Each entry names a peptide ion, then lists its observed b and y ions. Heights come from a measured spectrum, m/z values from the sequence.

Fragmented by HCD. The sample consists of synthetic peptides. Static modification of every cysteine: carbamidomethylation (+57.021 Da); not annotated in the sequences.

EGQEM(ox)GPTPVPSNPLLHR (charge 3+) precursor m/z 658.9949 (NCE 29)
mz:175.119 int:7 [y1]
mz:312.178 int:6 [y2]
mz:315.130 int:6 [b3]
mz:318.203 int:9 [y5^2]
mz:375.224 int:4 [y6^2]
mz:418.741 int:2 [y7^2]
mz:425.262 int:7 [y3]
mz:444.173 int:3 [b4]
mz:467.267 int:88 [y8^2]
mz:516.801 int:1 [y9^2]
mz:538.346 int:3 [y4]
mz:565.327 int:20 [y10^2]
mz:591.208 int:4 [b5]
mz:615.851 int:4 [y11^2]
mz:635.399 int:36 [y5]
mz:648.229 int:4 [b6]
mz:664.378 int:6 [y12^2]
mz:692.888 int:22 [y13^2]
mz:749.442 int:9 [y6]
mz:766.406 int:9 [y14^2]
mz:830.927 int:5 [y15^2]
mz:836.474 int:13 [y7]
mz:846.330 int:19 [b8]
mz:933.526 int:100 [y8]
mz:1032.595 int:3 [y9]
mz:1042.451 int:9 [b10]
mz:1129.648 int:11 [y10]

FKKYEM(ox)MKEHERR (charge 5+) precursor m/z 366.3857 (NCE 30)
mz:166.114 int:24 [y2^2]
mz:175.119 int:65 [y1]
mz:199.779 int:7 [y4^3]
mz:230.635 int:8 [y3^2]
mz:276.171 int:9 [b2]
mz:284.168 int:2 [b4^2]
mz:285.491 int:3 [y6^3]
mz:299.164 int:92 [y4^2]
mz:329.171 int:5 [y7^3]
mz:331.220 int:22 [y2]
mz:348.689 int:5 [b5^2]
mz:363.686 int:92 [y5^2]
mz:378.183 int:11 [y8^3]
mz:427.733 int:100 [y6^2]
mz:460.263 int:8 [y3]
mz:475.552 int:23 [y10^3]
mz:493.253 int:41 [y7^2]
mz:518.250 int:19 [y11^3]
mz:566.771 int:14 [y8^2]
mz:597.322 int:7 [y4]
mz:631.292 int:17 [y9^2]
mz:712.824 int:11 [y10^2]
mz:726.364 int:3 [y5]

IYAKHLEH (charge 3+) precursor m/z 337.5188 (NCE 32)
mz:156.077 int:100 [y1]
mz:268.135 int:26 [y4^2]
mz:285.119 int:35 [y2]
mz:332.182 int:13 [y5^2]
mz:367.701 int:16 [y6^2]
mz:398.203 int:38 [y3]
mz:449.233 int:7 [y7^2]
mz:535.262 int:46 [y4]
mz:613.346 int:4 [b5]
mz:663.357 int:15 [y5]
mz:734.394 int:11 [y6]

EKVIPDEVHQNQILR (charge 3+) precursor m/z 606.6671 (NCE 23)
mz:175.119 int:2 [y1]
mz:258.145 int:6 [b2]
mz:357.213 int:11 [b3]
mz:454.757 int:4 [y7^2]
mz:470.297 int:8 [b4]
mz:504.291 int:6 [y8^2]
mz:568.812 int:4 [y9^2]
mz:588.306 int:1 [b10^2]
mz:626.326 int:2 [y10^2]
mz:643.389 int:2 [y5]
mz:674.852 int:100 [y11^2]
mz:682.377 int:1 [b6]
mz:731.394 int:29 [y12^2]
mz:771.447 int:3 [y6]
mz:780.928 int:35 [y13^2]
mz:811.420 int:2 [b7]
mz:908.506 int:2 [y7]